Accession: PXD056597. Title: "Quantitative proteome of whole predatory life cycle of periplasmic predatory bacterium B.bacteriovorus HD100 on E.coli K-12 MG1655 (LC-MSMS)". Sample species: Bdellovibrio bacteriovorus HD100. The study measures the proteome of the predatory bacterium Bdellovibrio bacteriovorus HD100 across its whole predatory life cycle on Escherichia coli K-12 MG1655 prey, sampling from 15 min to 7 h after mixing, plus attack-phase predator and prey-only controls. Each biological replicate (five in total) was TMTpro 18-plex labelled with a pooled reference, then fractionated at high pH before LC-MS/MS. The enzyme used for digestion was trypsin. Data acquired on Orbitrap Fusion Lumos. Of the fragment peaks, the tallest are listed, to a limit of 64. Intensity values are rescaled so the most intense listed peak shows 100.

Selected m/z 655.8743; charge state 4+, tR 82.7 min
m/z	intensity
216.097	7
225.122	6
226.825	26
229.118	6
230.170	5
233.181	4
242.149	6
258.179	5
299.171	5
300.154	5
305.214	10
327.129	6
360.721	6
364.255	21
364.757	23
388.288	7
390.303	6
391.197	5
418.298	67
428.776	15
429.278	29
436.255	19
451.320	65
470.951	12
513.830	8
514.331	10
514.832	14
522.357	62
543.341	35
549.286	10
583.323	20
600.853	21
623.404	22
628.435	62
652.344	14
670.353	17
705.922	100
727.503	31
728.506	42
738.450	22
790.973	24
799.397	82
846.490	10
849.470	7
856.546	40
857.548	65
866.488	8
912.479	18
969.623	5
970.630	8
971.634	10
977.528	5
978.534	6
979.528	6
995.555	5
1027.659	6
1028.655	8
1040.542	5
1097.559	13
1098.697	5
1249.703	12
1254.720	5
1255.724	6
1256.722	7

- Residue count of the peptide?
  17 residues long.

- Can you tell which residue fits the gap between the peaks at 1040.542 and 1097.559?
  A residue mass of 57.021, that of glycine (G), matches the observed gap of 57.017.

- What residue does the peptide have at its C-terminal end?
  Arginine, written R.

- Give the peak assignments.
  543.341 [y(6)++]; 600.853 [y(7)++]; 705.922 [y(9)++]; 470.951 [y(9)+++]; 790.973 [y(11)++]; 436.255 [b(1)]; 583.323 [b(2)]; 670.353 [b(3)]; 799.397 [b(4)]; 912.479 [b(5)]; 1040.542 [b(6)]; 1097.559 [b(7)]; 846.490 [y(12)-NH3++]; 652.344 [b(3)-H2O]; 299.171 [internal LQG]; 305.214 [whole tag]

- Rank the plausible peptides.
  [TMTpro]-MFSELQGLPIDHELVK[TMTpro]R - 0.99